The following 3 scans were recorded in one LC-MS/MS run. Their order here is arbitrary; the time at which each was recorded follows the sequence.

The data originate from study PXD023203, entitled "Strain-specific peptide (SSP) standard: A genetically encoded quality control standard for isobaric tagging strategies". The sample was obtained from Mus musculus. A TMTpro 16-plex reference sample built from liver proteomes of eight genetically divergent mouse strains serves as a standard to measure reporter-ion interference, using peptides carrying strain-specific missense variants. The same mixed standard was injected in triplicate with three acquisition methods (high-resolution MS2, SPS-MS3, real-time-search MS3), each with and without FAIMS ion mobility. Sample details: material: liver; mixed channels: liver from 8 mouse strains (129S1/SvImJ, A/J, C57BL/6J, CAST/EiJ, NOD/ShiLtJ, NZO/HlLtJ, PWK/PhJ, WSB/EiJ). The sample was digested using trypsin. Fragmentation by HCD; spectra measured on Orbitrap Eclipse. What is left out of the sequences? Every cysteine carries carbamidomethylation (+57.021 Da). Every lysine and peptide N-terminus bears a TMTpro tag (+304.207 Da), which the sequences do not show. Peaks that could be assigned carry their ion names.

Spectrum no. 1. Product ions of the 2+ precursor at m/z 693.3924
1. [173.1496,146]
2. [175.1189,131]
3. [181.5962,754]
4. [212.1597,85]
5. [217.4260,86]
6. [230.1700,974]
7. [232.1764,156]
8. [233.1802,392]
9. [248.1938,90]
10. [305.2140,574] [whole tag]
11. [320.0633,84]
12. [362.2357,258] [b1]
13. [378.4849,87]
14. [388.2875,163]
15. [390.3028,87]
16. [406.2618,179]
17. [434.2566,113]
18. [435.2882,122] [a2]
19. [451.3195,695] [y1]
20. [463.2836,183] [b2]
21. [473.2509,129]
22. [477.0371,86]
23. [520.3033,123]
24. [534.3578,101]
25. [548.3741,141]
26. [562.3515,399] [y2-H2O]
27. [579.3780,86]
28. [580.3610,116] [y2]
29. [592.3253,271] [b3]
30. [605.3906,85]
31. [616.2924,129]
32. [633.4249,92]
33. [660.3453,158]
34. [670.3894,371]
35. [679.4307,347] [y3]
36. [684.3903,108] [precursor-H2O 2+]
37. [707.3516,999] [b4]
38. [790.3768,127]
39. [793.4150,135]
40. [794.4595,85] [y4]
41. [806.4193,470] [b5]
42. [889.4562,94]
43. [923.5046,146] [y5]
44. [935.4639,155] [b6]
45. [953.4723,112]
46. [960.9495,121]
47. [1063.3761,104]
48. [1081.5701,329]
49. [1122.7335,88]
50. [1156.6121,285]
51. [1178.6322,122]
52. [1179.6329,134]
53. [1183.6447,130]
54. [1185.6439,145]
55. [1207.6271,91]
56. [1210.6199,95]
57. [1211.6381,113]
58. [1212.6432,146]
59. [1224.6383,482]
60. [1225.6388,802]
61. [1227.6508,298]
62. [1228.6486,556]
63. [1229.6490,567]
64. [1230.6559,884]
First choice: GTEDVT[+27.9949]K [90%]
RT: 23.6 min

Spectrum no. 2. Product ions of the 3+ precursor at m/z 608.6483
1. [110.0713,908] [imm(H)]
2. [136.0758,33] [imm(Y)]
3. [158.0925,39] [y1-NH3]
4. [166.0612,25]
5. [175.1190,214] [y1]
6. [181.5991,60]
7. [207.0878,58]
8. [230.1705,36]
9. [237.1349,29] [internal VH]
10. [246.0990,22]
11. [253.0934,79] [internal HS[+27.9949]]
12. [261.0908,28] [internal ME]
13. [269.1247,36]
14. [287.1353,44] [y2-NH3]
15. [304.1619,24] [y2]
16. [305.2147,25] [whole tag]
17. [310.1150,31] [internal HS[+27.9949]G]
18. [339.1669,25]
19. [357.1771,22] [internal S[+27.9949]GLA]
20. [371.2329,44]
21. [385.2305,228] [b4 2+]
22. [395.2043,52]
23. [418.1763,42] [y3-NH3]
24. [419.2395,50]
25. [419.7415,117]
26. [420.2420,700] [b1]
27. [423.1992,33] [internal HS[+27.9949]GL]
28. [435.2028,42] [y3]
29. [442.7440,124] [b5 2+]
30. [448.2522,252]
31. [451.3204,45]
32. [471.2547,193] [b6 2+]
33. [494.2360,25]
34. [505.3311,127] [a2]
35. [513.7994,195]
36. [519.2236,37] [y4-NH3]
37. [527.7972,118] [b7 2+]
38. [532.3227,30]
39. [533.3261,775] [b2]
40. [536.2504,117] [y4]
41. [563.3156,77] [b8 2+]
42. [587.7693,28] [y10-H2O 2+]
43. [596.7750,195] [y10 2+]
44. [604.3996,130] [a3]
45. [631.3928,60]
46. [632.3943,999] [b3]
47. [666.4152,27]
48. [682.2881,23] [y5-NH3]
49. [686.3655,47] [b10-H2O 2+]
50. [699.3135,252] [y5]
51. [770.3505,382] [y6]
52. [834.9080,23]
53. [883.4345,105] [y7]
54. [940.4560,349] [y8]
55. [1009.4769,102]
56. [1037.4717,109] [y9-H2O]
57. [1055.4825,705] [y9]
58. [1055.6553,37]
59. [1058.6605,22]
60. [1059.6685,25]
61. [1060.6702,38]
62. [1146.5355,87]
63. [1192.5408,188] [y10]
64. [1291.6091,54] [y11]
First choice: DIVHS[+27.9949]GLAYTMER [90%]
RT: 77.7 min

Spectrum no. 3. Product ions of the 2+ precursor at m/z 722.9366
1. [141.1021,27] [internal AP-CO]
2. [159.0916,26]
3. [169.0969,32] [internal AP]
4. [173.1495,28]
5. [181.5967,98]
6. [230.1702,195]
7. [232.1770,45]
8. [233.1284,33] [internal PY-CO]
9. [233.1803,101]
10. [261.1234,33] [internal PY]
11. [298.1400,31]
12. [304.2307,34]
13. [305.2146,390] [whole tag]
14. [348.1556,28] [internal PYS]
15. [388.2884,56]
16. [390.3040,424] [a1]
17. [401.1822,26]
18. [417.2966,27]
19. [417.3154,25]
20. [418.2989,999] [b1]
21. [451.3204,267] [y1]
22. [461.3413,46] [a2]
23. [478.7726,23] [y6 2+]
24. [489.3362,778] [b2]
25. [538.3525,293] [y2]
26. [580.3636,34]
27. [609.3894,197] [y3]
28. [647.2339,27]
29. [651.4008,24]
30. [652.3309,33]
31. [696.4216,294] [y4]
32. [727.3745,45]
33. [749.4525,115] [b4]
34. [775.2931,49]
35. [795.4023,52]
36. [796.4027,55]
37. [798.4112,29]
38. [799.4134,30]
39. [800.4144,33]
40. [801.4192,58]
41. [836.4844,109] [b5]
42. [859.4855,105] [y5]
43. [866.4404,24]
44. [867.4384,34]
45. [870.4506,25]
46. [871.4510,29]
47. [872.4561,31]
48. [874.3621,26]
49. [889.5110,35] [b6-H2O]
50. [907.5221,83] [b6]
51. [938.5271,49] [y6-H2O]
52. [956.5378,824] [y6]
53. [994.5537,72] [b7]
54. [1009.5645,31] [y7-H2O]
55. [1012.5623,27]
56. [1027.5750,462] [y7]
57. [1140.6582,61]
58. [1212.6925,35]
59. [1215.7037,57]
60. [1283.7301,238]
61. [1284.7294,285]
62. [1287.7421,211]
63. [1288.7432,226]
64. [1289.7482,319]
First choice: IAPYSASK [99%]
RT: 47.5 min